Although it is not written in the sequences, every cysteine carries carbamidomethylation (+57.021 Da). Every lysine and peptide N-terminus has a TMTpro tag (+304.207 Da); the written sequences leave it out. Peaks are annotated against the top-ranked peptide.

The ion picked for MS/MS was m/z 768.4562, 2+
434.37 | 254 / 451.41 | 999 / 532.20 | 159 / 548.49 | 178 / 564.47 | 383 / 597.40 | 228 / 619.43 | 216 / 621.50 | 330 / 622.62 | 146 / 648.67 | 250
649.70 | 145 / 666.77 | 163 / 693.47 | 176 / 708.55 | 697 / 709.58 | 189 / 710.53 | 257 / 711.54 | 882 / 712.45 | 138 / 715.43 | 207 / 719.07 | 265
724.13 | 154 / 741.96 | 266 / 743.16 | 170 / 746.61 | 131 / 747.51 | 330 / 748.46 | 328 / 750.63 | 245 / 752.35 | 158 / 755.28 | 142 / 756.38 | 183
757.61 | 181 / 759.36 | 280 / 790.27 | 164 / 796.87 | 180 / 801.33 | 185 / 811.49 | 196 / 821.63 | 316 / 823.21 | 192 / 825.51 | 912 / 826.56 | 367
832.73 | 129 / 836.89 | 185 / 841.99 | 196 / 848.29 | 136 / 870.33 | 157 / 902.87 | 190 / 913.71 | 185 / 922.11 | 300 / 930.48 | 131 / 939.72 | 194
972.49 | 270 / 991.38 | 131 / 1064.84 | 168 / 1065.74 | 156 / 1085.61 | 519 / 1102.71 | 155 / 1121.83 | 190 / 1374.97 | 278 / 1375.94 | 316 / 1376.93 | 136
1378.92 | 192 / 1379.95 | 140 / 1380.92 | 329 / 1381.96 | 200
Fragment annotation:
* 434.37 = b1
* 451.41 = y1
* 564.47 = y2
* 597.40 = b2
* 693.47 = y3-H2O or b3-NH3
* 710.53 = b3
* 711.54 = y3
* 712.45 = y3+i
* 759.36 = prec-H2O(2+)
* 825.51 = b4
* 826.56 = y4
* 939.72 = y5
* 972.49 = b5
* 1085.61 = b6
* 1102.71 = y6
ID: EYLDFIK
Estimated probability: 99%
Modifications: only the fixed ones
Theoretical neutral mass: 1534.8892 Da
Share of listed intensity explained: 37%
Backbone bonds with an ion: 6 of 6
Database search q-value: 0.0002
Taxon: Homo sapiens
Stretches of unproven order: none

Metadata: The sample is from Homo sapiens. Recorded for this sample: strain: Ramos; material: cells. Digestion protease: trypsin. Fragmentation by CID. The fragment scans are low resolution (about ±0.5 m/z).